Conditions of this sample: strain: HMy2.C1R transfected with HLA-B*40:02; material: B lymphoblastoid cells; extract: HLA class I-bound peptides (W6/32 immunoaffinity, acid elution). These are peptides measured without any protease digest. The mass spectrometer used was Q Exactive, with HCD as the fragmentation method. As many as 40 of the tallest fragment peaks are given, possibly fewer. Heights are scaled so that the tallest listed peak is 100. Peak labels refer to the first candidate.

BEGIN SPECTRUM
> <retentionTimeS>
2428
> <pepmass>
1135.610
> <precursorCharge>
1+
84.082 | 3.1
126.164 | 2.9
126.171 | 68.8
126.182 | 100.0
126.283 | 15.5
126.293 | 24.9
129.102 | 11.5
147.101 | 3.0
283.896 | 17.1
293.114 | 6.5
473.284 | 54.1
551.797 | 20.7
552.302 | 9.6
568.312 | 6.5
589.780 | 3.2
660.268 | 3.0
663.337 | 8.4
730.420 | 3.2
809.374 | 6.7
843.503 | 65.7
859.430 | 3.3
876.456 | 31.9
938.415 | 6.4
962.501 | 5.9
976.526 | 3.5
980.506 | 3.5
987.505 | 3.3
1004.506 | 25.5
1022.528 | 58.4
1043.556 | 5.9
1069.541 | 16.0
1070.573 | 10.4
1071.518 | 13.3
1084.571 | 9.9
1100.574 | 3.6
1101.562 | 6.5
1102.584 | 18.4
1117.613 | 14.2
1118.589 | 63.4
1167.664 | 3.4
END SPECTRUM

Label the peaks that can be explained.
843.503 [y7], 1118.589 [parent-NH3], 473.284 [y4], 876.456 [b7], 1004.506 [b8], 1117.613 [parent-H2O], 663.337 [b5], 293.114 [b2], 976.526 [a8], 859.430 [b7-NH3], 730.420 [y6], 84.082 [immonium K-NH3]

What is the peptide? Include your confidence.
YELKEGRQI (0.99)

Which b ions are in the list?
b2, b5, b7 and b8.

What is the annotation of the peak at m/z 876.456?
The peak at m/z 876.456 comes from b7, that is, the first 7 residues (YELKEGR), charge 1+.

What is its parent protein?
Proteasome subunit beta type-3 (PSMB3, P49720), residues 74 to 82.

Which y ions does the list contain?
y4, y6 and y7.